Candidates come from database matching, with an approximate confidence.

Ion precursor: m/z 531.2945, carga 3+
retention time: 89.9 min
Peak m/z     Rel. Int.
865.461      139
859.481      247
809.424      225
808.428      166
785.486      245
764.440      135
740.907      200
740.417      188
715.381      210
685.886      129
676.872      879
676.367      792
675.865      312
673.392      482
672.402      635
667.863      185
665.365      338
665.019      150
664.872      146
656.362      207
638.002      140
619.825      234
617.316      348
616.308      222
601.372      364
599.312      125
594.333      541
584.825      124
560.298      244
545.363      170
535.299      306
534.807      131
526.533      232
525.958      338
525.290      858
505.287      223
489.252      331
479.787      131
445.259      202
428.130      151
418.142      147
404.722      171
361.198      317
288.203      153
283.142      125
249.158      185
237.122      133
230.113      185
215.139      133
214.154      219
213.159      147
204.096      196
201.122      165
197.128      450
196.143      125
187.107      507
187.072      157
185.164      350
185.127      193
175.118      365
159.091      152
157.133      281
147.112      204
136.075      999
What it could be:
1. QLYTQVK(cm)IDKINA (0.75)
Measured neutral mass: 1590.862 Da
Annotated peaks: y_2 = 204.096, y_5 = 560.298, y_6 = 673.392, y_7 = 859.481, y_8 2+ = 479.787, y_10 2+ = 594.333, y_11 2+ = 675.865, y_2-NH3 = 187.072, y_6-NH3 = 656.362, y_9-H2O 2+ = 534.807, y_9-NH3 2+ = 535.299, b_5-H2O = 616.308, b_6-H2O = 715.381, b_11-H2O 2+ = 685.886, a_2 = 214.154, precursor-H2O 3+ = 525.290, imm. Y = 136.075

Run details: Sample conditions: material: cell lysate; treatment: vehicle (DMSO); time: 4 h. The digesting enzyme was trypsin. The data come from Orbitrap Fusion.